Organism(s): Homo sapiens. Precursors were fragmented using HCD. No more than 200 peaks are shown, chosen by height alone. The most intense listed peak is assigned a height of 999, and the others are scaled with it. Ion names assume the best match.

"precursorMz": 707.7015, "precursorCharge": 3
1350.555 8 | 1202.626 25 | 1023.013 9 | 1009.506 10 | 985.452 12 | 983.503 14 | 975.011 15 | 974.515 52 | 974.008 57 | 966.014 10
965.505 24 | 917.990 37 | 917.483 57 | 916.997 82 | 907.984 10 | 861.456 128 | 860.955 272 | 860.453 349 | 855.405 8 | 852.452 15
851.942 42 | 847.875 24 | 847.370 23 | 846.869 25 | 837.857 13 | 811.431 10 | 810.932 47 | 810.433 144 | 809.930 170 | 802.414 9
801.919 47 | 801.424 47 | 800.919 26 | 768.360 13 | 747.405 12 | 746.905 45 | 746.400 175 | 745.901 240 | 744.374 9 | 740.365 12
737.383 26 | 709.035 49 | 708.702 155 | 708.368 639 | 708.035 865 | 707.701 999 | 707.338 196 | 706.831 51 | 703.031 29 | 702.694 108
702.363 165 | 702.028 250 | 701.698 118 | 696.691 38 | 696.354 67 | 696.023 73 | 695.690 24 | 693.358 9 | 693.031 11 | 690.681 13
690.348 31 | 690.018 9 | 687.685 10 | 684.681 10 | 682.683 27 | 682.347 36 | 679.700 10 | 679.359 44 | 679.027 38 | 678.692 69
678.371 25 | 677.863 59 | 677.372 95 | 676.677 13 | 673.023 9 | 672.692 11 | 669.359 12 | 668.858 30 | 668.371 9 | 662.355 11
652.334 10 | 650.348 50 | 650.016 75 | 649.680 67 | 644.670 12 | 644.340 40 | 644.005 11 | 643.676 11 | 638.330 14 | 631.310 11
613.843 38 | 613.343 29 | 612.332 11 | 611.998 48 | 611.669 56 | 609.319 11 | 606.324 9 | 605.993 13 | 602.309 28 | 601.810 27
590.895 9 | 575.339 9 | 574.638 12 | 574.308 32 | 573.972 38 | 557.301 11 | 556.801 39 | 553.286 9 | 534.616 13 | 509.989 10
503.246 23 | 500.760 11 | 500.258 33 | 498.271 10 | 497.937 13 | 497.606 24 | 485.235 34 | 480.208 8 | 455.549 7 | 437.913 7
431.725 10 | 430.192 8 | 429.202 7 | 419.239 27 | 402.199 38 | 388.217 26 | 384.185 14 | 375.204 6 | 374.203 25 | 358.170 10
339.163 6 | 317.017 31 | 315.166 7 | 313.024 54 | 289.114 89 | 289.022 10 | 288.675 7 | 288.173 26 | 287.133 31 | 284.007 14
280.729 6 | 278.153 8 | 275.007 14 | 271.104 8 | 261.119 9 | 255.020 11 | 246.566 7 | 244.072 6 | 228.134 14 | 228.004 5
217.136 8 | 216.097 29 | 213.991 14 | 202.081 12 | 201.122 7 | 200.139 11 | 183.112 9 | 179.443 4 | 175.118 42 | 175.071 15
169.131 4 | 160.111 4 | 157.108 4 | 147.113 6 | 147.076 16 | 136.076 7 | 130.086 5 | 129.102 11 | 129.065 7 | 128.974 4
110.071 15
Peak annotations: 110.071 -> imm(H), 147.076 -> a2, 157.108 -> y1-H2O, 175.071 -> b2, 175.118 -> y1, 200.139 -> NL-CO internal, 202.081 -> SN internal, 228.134 -> NL internal, 261.119 -> a3, 271.104 -> b3-H2O, 288.173 -> y4^2, 288.675 -> y4^2 isotope, 289.114 -> b3, 315.166 -> SNL internal, 374.203 -> a4, 375.204 -> a4 isotope, 384.185 -> b4-H2O, 402.199 -> b4, 419.239 -> y3, 431.725 -> y7^2, 485.235 -> b5-H2O, 500.258 -> y8^2, 500.760 -> y8^2 isotope, 503.246 -> b5, 553.286 -> b10-NH3^2, 556.801 -> y9^2, 557.301 -> y9^2 isotope, 575.339 -> y4, 611.669 -> y15^3, 611.998 -> y15^3 isotope, 612.332 -> y15^3 2nd isotope, 613.343 -> y10^2, 613.843 -> y10^2 isotope, 631.310 -> b6, 649.680 -> y16^3, 650.016 -> y16^3 isotope, 650.348 -> y16^3 2nd isotope, 668.371 -> y11-H2O^2, 668.858 -> y11-NH3^2, 669.359 -> y11-NH3^2 isotope, 677.372 -> y11^2, 678.692 -> y17^3, 679.027 -> y17^3 isotope, 679.359 -> y17^3 2nd isotope, 679.700 -> y17^3 3rd isotope, 701.698 -> parent-H2O^3, 702.028 -> parent-NH3^3, 702.363 -> parent-NH3^3 isotope, 702.694 -> parent-NH3^3 2nd isotope, 703.031 -> parent-NH3^3 3rd isotope, 707.701 -> parent^3, 708.035 -> parent^3 isotope, 708.368 -> parent^3 2nd isotope, 708.702 -> parent^3 3rd isotope, 737.383 -> y12-NH3^2, 740.365 -> a7, 744.374 -> y6-NH3, 745.901 -> y12^2, 746.400 -> y12^2 isotope, 746.905 -> y12^2 2nd isotope, 747.405 -> y12^2 3rd isotope, 768.360 -> b7, 800.919 -> y13-H2O^2, 801.424 -> y13-NH3^2, 801.919 -> y13-NH3^2 isotope, 802.414 -> y13-NH3^2 2nd isotope, 809.930 -> y13^2, 810.433 -> y13^2 isotope, 810.932 -> y13^2 2nd isotope, 811.431 -> y13^2 3rd isotope, 860.453 -> y14^2, 860.955 -> y14^2 isotope, 861.456 -> y14^2 2nd isotope, 907.984 -> y15-H2O^2, 916.997 -> y15^2, 965.505 -> y16-NH3^2, 966.014 -> y16-NH3^2 isotope, 1009.506 -> b9
Match: SSNLTQHQLLHTGERPFR
Assignment confidence: 0.99
Formula: C91H145N31O28; Monoisotopic mass: 2120.0875 Da; Error: -2.3 ppm; Share of listed intensity explained: 77%; Backbone bonds with an ion: 14 of 17; Precursor neutral mass: 2120.083 Da; Order taken from the database: T12-E14, P16-F17